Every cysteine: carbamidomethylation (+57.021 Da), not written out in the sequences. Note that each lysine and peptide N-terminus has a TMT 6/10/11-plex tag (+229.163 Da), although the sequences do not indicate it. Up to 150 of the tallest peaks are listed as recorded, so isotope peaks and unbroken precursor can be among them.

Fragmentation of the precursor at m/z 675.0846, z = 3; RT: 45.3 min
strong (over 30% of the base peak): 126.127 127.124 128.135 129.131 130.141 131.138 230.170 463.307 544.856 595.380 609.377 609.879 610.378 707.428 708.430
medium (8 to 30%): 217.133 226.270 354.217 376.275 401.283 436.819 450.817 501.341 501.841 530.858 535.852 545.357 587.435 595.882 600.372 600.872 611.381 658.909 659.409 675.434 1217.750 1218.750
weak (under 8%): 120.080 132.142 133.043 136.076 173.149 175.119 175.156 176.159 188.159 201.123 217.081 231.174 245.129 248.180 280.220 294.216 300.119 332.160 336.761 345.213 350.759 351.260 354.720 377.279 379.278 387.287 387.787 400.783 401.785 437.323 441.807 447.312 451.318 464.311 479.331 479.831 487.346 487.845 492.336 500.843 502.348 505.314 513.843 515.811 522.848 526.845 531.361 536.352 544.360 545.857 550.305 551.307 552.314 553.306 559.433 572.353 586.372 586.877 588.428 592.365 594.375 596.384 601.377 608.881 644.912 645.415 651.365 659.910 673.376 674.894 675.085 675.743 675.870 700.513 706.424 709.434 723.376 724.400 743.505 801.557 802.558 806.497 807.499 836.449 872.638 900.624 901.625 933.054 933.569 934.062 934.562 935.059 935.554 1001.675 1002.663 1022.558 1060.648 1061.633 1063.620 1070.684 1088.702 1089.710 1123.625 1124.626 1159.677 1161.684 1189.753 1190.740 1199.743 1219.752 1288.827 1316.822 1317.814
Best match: KITVTSEVPFSK, 0.99
Elemental formula: C85[13C]12H162N17[15N]3O25 | Calculated mass: 2022.2334 Da | Bonds covered: 10 of 11 | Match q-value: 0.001 | Protein match: Large ribosomal subunit protein eL22 (RPL22, P35268) | Taxon: Homo sapiens | Observed mass: 2022.232 Da | Peptide ends: one end was not made by the enzyme | Residues whose order the peaks leave open: P9-F10
Peaks accounted for: immonium F (120.08), reporter ion (126.13), reporter ion (127.12), reporter ion (128.14), reporter ion (129.13), reporter ion (130.14), reporter ion (131.14), reporter ion iso1 (132.14), int(TV) (201.12), int(SE) (217.08), int(PF-28) (217.13), tag ion (230.17), tag ion iso1 (231.17), int(PF) (245.13), b1^2 (294.22), int(PFS) (332.16), y4-18^2 (345.21), b2^2 (350.76), b2^2 iso1 (351.26), y4^2 (354.22), y4^2 iso1 (354.72), y1 (376.28), y1 iso1 (377.28), b3^2 (401.28), b3^2 iso1 (401.79), b4-18^2 (441.81), b4^2 (450.82), b4^2 iso1 (451.32), y2 (463.31), y2 iso1 (464.31), b5-18^2 (492.34), b5^2 (501.34), b5^2 iso1 (501.84), b6-18^2 (535.85), b6-18^2 iso1 (536.35), b6^2 (544.86), b6^2 iso1 (545.36), b6^2 iso2 (545.86), y8-18^2 (553.31), a1 (559.43), y3-18 (592.37), b7-18^2 (600.37), b7-18^2 iso1 (600.87), b7-18^2 iso2 (601.38), b7^2 (609.38), b7^2 iso1 (609.88), b7^2 iso2 (610.38), b8^2 (658.91), b8^2 iso1 (659.41), b8^2 iso2 (659.91), precursor^3 (675.09), b2 (700.51), y4 (707.43), y4 iso1 (708.43), y4 iso2 (709.43), b3 (801.56), b3 iso1 (802.56), y5 (806.50), y5 iso1 (807.50), b4 (900.62), b4 iso1 (901.63), b5 (1001.68), b6 (1088.70), b6 iso1 (1089.71), y8 (1123.63), y8 iso1 (1124.63), a7 (1189.75), b7-18 (1199.74), b7 (1217.75), b7 iso1 (1218.75), b7 iso2 (1219.75), a8 (1288.83), b8 (1316.82), b8 iso1 (1317.81)

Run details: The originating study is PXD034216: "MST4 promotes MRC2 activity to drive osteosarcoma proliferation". Species of origin: Homo sapiens. Sample conditions: strain: SaOS-2; material: osteosarcoma cells; tmt mix: MST4 overexpression and empty vector control, three replicates each. Peptides were generated by digestion with trypsin. MS/MS on Orbitrap Fusion, fragmentation by HCD.